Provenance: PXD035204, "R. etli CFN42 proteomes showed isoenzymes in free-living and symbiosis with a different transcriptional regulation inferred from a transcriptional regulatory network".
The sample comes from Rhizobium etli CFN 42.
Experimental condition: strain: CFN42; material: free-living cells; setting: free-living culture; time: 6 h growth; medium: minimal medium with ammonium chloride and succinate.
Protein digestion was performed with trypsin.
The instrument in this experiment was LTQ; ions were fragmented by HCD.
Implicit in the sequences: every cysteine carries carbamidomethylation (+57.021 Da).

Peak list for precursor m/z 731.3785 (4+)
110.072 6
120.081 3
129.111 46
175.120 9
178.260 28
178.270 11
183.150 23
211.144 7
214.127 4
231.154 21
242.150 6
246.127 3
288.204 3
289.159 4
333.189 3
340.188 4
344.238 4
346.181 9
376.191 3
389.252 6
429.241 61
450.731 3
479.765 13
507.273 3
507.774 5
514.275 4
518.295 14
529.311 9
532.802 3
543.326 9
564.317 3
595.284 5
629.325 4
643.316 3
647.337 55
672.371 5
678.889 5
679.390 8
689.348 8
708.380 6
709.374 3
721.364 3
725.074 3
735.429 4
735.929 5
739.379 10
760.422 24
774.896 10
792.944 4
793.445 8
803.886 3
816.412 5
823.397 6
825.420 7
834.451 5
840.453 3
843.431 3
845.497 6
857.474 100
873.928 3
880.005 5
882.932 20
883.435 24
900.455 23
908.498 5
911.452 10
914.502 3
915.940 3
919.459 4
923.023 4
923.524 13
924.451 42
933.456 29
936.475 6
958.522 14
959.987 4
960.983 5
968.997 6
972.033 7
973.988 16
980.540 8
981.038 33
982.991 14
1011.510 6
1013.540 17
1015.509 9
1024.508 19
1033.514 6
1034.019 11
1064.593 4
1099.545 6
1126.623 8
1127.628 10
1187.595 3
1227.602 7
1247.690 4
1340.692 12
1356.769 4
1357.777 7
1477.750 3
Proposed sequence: LQTDHIDLYQIHATDTVTPIEETLR
Posterior probability: 99%
Runners-up: none found
Modified residues: none | Theoretical neutral mass: 2921.4771 Da | Explained intensity: 58% | Backbone bonds with an ion: 20 of 24 | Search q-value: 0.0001 | Protein: Probable oxidoreductase protein (RHE_CH00818, Q2KC07) | Position in protein: 122-146 | Organism: Rhizobium etli | Neutral mass: 2921.485 Da
Marked peaks: [(857.474, "y7"), (429.241, "y7^2+"), (647.337, "y5"), (924.451, "b16-H2O^2+"), (933.456, "b16^2+"), (883.435, "b15^2+ 13C"), (760.422, "y6"), (183.150, "internal PI-CO"), (882.932, "b15^2+"), (1024.508, "b18-H2O^2+"), (973.988, "b17-H2O^2+"), (958.522, "y8"), (518.295, "y4"), (982.991, "b17^2+"), (479.765, "y8^2+"), (1340.692, "b11"), (1034.019, "b18^2+ 13C"), (774.896, "b13^2+"), (739.379, "b12^2+"), (175.120, "y1"), (689.348, "b18^3+"), (211.144, "internal PI"), (1227.602, "b10"), (825.420, "b14^2+"), (1099.545, "b9"), (242.150, "b2"), (823.397, "b7"), (110.072, "imm. H"), (389.252, "y3"), (936.475, "b8"), (1033.514, "b18^2+"), (595.284, "b5"), (816.412, "b14-H2O^2+"), (340.188, "internal PIE"), (919.459, "b8-NH3"), (629.325, "y5-H2O"), (1477.750, "b12"), (873.928, "b15-H2O^2+"), (288.204, "y2"), (840.453, "y7-NH3")]